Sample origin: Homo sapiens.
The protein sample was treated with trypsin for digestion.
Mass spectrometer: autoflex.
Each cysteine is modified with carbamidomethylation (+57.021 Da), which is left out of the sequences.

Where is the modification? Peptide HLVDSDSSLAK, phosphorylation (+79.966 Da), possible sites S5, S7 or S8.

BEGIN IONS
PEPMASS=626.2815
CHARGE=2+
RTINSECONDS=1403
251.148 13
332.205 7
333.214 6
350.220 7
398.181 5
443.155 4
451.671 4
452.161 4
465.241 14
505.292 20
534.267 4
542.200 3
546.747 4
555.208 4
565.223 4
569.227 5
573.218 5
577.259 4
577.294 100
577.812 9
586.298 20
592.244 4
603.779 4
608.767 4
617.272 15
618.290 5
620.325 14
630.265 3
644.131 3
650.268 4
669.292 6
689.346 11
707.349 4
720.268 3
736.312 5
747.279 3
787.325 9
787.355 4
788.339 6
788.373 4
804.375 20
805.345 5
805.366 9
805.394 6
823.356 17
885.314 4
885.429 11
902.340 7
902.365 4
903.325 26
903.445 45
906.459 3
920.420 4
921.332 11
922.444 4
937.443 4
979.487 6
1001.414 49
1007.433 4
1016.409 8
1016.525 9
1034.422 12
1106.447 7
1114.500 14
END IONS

When tested against y5 at 505.292, y6 at 620.325 and b6 at 747.279, the placement at S5 holds and the placement at S7 does not. The evidence from y5 at 505.292, y6 at 620.325 and b6 at 747.279 fits S5 and not S8. Modification site S5, peptide HLVDS[Phospho]DSSLAK.

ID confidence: almost certain, 99%
Peak assignments: y5 = 505.292, y6 = 620.325, y7 = 787.325, y8 = 902.340, y8²⁺ = 451.671, y9 = 1001.414, y10 = 1114.500, b2 = 251.148, b3 = 350.220, b4 = 465.241, b6 = 747.279, b8 = 921.332, b9 = 1034.422, y7-H3PO4 = 689.346, y8-H3PO4 = 804.375, y8-NH3 = 885.314, y9-H3PO4 = 903.445, y10-H3PO4 = 1016.525, b3-H2O = 332.205, b5-H3PO4 = 534.267, b7-H3PO4 = 736.312, b8-H3PO4 = 823.356, b8-H2O = 903.325, b8-H2O²⁺ = 452.161, b9-H2O = 1016.409, parent-H3PO4²⁺ = 577.294, parent-H2O²⁺ = 617.272